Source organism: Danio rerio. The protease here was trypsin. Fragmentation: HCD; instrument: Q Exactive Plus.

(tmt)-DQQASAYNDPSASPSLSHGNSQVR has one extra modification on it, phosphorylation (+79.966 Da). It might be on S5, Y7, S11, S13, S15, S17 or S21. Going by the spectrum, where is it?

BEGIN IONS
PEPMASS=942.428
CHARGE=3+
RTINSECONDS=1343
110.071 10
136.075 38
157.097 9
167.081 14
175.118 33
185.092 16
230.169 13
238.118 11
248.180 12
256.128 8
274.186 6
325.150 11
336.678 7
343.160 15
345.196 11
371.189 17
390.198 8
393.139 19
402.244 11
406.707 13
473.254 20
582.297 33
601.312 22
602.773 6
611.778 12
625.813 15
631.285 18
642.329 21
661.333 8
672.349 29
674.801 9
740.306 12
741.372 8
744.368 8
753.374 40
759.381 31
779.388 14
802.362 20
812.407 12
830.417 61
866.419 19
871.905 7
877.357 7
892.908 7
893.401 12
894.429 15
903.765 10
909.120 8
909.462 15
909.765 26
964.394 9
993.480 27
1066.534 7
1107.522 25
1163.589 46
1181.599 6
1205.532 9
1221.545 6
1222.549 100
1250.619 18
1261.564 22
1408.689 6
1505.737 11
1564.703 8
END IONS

S21 accounts for y(6) at 740.306 and y(7) at 877.357, which S17 cannot do. On the basis of y(6) at 740.306, y(7) at 877.357 and y(8) at 964.394, the site that fits is S21, not S15. The observation of y(11)^2 at 631.285, y(6) at 740.306 and y(11) at 1261.564 is consistent with S21 and inconsistent with S13. S21 bears the modification, and the peptide is (tmt)-DQQASAYNDPSASPSLSHGNS(ph)QVR.

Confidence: secure, 99%
Ion assignments:
175.118 y(1) +R
274.186 y(2) +V
402.244 y(3) +Q
740.306 y(6) +GNS(ph)
877.357 y(7) +H
964.394 y(8) +S
1261.564 y(11) +PSL
631.285 y(11)^2
674.801 y(12)^2 +S
802.362 y(15)^2 +PSA
345.196 b(1) +(tmt)-D
473.254 b(2) +Q
601.312 b(3) +Q
672.349 b(4) +A
759.381 b(5) +S
830.417 b(6) +A
993.480 b(7) +Y
1107.522 b(8) +N
1222.549 b(9) +D
1564.703 b(13)
642.329 y(6)-98
779.388 y(7)-98
390.198 y(7)-98^2
866.419 y(8)-98
1066.534 y(10)-98
1163.589 y(11)-98
582.297 y(11)-98^2
1250.619 y(12)-98
625.813 y(12)-98^2
661.333 y(13)-98^2
1408.689 y(14)-98
1505.737 y(15)-98
753.374 y(15)-98^2
741.372 b(5)-18
812.407 b(6)-18
1205.532 b(9)-17
909.765 precursor-98^3
157.097 internal PS-28
167.081 internal PS-18
185.092 internal PS
238.118 internal PSA-18
256.128 internal PSA
343.160 internal PSAS
393.139 internal YND
110.071 immonium H
136.075 immonium Y
230.169 tag ion